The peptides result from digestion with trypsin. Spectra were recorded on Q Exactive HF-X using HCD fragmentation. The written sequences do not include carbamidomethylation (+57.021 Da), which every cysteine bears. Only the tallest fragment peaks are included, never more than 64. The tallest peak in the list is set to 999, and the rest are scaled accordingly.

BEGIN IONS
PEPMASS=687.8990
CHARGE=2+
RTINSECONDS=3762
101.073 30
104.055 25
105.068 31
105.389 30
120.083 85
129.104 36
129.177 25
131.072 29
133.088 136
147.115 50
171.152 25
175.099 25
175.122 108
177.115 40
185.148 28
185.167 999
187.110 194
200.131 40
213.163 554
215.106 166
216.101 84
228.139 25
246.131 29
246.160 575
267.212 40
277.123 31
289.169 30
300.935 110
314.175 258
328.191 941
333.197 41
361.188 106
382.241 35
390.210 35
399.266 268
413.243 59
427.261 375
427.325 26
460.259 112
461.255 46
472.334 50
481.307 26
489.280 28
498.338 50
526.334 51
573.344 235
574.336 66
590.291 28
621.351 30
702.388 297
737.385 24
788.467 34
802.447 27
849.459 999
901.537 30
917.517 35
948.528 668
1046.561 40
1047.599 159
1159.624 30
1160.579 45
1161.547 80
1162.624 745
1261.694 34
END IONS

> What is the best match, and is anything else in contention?
LVDVVFELVDAR
Probability: 0.90
Not ruled out: nothing close

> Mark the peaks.
120.083 imm. F, 175.122 y1, 185.167 a2, 187.110 int VD-28, 213.163 b2, 215.106 int VD, 246.160 y2, 277.123 int FE, 314.175 int VDV, 328.191 b3, 361.188 y3, 390.210 int FEL, 399.266 a4, 413.243 int VDVV, 427.261 b4, 460.259 y4, 489.280 int VFEL, 498.338 a5, 526.334 b5, 573.344 y5, 702.388 y6, 802.447 b7, 849.459 y7, 948.528 y8, 1047.599 y9, 1162.624 y10, 1261.694 y11

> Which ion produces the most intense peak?
At m/z 185.167 the ion is a2, which denotes the first 2 residues (LV), charge 1+, minus CO.

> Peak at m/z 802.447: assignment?
Identity of m/z 802.447: b7 - the first 7 residues (LVDVVFE), charge 1+.

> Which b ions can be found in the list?
b2, b3, b4, b5 and b7.

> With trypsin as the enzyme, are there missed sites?
No site was missed.